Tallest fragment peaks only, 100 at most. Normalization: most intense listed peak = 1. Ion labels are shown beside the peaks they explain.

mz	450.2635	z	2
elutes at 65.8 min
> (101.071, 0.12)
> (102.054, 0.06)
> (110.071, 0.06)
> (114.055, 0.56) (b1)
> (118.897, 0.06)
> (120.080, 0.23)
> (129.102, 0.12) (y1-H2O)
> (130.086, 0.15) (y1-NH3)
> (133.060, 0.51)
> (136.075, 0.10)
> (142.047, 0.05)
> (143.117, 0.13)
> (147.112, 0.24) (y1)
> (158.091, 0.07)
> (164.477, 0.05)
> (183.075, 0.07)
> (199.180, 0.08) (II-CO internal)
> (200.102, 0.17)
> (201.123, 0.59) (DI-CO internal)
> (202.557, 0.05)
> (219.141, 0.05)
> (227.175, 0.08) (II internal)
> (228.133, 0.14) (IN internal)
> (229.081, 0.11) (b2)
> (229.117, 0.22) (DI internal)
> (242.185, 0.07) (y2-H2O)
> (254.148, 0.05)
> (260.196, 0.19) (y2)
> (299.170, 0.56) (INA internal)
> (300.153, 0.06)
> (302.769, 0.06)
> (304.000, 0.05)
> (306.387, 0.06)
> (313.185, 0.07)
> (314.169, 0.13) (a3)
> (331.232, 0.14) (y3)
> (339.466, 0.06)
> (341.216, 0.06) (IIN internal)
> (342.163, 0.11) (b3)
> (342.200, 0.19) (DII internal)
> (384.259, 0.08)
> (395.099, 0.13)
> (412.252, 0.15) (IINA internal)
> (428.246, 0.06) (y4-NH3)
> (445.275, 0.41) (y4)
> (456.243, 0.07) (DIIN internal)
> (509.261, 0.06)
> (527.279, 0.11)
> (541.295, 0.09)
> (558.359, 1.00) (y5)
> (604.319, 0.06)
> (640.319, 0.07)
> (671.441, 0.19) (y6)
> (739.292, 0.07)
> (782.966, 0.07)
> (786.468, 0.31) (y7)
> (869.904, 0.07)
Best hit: (+42.01)-ADIINAIK [confident]
Modified residues: acetylation on the N-terminus
Calculated mass: 898.5124 Da
Precursor error: +0.1 ppm
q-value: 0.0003
Source protein: Myotrophin-like (LOC116307124, A0A6P8J7R4)
Protein positions: 2-9

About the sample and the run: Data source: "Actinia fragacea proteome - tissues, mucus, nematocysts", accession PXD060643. The origin of the sample is Actinia fragacea. Sample details: extract: SDT buffer protein extract, trypsin digest. Protein cleavage by trypsin. Run on Q Exactive HF.